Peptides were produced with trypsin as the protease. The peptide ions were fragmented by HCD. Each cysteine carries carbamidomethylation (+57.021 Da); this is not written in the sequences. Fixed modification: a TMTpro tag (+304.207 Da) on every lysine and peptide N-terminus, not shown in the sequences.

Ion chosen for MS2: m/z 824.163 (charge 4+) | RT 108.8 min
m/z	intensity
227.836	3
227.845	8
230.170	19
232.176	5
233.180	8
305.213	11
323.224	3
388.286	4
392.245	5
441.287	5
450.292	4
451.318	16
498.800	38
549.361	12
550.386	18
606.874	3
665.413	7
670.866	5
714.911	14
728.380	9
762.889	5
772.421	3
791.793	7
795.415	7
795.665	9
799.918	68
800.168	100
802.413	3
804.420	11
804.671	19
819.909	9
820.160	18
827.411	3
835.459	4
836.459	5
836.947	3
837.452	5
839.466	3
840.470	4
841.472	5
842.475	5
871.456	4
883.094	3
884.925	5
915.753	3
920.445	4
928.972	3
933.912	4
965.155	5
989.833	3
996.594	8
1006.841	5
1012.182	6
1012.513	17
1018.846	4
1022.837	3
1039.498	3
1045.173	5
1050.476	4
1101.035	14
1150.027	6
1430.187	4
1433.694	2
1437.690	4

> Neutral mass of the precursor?
With 1.00728 as the proton mass, (m/z − 1.00728) × 4 = 3292.623 Da.

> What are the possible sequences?
SGKNSQEDS[+79.9663]EDSEDKDVK, probability 90%

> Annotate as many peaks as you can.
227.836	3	?
227.845	8	?
230.170	19	?
232.176	5	?
233.180	8	?
305.213	11	intact tag
323.224	3	?
388.286	4	?
392.245	5	b1
441.287	5	b3^2
450.292	4	?
451.318	16	y1
498.800	38	?
549.361	12	y4^2
550.386	18	y2
606.874	3	y5^2
665.413	7	y3
670.866	5	?
714.911	14	y7^2
728.380	9	?
762.889	5	?
772.421	3	y8^2
791.793	7	?
795.415	7	?
795.665	9	?
799.918	68	?
800.168	100	?
802.413	3	?
804.420	11	?
804.671	19	?
819.909	9	p-17^4
820.160	18	p-17^4+i
827.411	3	?
835.459	4	?
836.459	5	?
836.947	3	y9^2
837.452	5	y9^2+i
839.466	3	?
840.470	4	?
841.472	5	?
842.475	5	?
871.456	4	y10-98^2
883.094	3	?
884.925	5	?
915.753	3	?
920.445	4	y10^2
928.972	3	y11-98^2
933.912	4	?
965.155	5	?
989.833	3	?
996.594	8	?
1006.841	5	?
1012.182	6	?
1012.513	17	?
1018.846	4	?
1022.837	3	?
1039.498	3	?
1045.173	5	?
1050.476	4	?
1101.035	14	y14-98^2
1150.027	6	y14^2
1430.187	4	?
1433.694	2	?
1437.690	4	?

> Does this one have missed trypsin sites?
2, on the C-terminal side of K3 and K15.